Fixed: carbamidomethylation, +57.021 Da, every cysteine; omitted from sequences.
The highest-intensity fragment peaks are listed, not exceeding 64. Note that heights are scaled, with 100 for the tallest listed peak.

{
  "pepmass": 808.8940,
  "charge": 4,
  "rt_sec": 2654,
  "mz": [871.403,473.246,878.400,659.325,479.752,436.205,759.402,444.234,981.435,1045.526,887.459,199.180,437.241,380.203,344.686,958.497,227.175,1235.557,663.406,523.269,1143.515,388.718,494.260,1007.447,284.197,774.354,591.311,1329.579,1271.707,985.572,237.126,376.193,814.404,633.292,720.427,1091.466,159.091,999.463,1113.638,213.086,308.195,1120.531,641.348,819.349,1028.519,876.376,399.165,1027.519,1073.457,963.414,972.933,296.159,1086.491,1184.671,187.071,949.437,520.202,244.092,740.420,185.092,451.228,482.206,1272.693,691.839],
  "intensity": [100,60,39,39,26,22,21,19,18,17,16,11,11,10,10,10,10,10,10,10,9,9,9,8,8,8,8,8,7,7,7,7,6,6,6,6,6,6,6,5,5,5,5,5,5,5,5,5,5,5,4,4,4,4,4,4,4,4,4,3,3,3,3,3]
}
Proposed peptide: ILPPLEGPPAQASPSSTM(+15.99)LGEGSQPDWPGGSR
ID confidence: 99%
Modified residues: oxidation on M18 | Calculated mass: 3231.5506 Da | Precursor mass error: -1.2 ppm | Explained intensity: 59% | Stretches of unproven order: P3-E6, P8-A10, P14-L19, G20-E21, G29-R32
Assigned peaks:
- immonium W, 159.09
- internal SP, 185.09
- internal EG, 187.07
- a(2), 199.18
- internal PD, 213.09
- b(2), 227.18
- y(5)++, 237.13
- internal GEG, 244.09
- internal LPP, 308.20
- y(4), 376.19
- internal PDW, 399.17
- y(8)++, 436.21
- internal PPLE, 437.24
- y(5), 473.25
- internal PPLEG, 494.26
- internal PSSTM(+15.99), 520.20
- internal PPLEGP, 591.31
- internal PSSTM(+15.99)L, 633.29
- y(6), 659.33
- b(6), 663.41
- b(7), 720.43
- y(7), 774.35
- y(8), 871.40
- y(19)-CH4SO++, 949.44
- y(19)++, 981.44
- b(10), 985.57
- y(9), 999.46
- y(10), 1086.49
- b(11), 1113.64
- y(11), 1143.52
- b(12), 1184.67
- b(13), 1271.71
- y(13), 1329.58

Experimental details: This one is from Homo sapiens. The protein sample was treated with trypsin for digestion. How were the ions fragmented? By HCD.